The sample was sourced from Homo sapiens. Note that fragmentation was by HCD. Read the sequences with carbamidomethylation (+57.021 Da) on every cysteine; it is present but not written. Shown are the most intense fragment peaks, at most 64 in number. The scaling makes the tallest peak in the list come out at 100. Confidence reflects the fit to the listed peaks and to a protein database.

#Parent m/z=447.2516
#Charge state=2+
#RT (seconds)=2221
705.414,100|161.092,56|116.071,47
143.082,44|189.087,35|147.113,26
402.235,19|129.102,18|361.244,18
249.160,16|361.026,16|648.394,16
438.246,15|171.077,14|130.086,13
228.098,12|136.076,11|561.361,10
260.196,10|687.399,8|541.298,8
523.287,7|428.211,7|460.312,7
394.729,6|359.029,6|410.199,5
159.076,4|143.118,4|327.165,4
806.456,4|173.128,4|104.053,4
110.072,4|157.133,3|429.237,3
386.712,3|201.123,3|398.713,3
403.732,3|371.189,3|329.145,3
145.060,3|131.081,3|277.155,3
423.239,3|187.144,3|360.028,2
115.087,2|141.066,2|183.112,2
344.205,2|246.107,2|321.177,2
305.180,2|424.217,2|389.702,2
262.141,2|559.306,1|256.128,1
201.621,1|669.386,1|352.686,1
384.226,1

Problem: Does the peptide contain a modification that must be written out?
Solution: Negative.

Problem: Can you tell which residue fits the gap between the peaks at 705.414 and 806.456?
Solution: Peak-to-peak difference 101.042; matches threonine (T), residue mass 101.048.

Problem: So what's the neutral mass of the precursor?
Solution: Neutral mass = 2 × (m/z − 1.00728) = 892.489 Da.

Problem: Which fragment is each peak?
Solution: 147.11 [y1]; 260.20 [y2]; 361.24 [y3]; 460.31 [y4]; 561.36 [y5]; 648.39 [y6]; 705.41 [y7]; 806.46 [y8]; 403.73 [y8²⁺]; 189.09 [b2]; 246.11 [b3]; 129.10 [y1-H2O]; 130.09 [y1-NH3]; 687.40 [y7-H2O]; 344.21 [y7-H2O²⁺]; 394.73 [y8-H2O²⁺]; 171.08 [b2-H2O]; 228.10 [b3-H2O]; 161.09 [a2]; 438.25 [parent-H2O²⁺]; 131.08 [internal TG-CO]; 141.07 [internal TG-H2O]; 145.06 [internal GS]; 159.08 [internal TG]; 173.13 [internal TV-CO]; 183.11 [internal TV-H2O]; 201.12 [internal TV]

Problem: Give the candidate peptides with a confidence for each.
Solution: {"STGSTVTIK": 0.99}

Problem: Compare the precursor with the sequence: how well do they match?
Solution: Referenced to the computed m/z of 447.2506, the error is +2.3 ppm.

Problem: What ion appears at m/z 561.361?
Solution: The annotation at m/z 561.361 is y5, which stands for the last 5 residues (TVTIK), charge 1+.